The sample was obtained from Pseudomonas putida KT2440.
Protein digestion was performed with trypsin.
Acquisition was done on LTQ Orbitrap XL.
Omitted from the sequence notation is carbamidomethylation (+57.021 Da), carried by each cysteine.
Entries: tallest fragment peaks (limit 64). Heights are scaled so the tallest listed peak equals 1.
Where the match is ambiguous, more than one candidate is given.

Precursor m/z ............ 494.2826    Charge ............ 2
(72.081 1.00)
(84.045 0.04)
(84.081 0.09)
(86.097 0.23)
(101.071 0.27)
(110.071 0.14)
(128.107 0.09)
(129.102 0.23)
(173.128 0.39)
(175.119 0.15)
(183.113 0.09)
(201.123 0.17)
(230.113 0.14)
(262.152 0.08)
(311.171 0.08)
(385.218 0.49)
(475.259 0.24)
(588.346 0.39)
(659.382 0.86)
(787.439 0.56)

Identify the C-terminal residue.
Arginine, written R.

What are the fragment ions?
imm(V) (72.081), imm(Q-NH3) (84.045), imm(L/I) (86.097), imm(Q) (101.071), a2 (173.128), y1 (175.119), b2-H2O (183.113), b2 (201.123), int. TQ (230.113), y2 (262.152), b3-H2O (311.171), y7-H2O++ (385.218), y4 (475.259), y5 (588.346), y6 (659.382), y7 (787.439)

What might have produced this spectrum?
{"VTQALNVSR": 0.99}

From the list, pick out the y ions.
y1, y2, y4, y5, y6 and y7.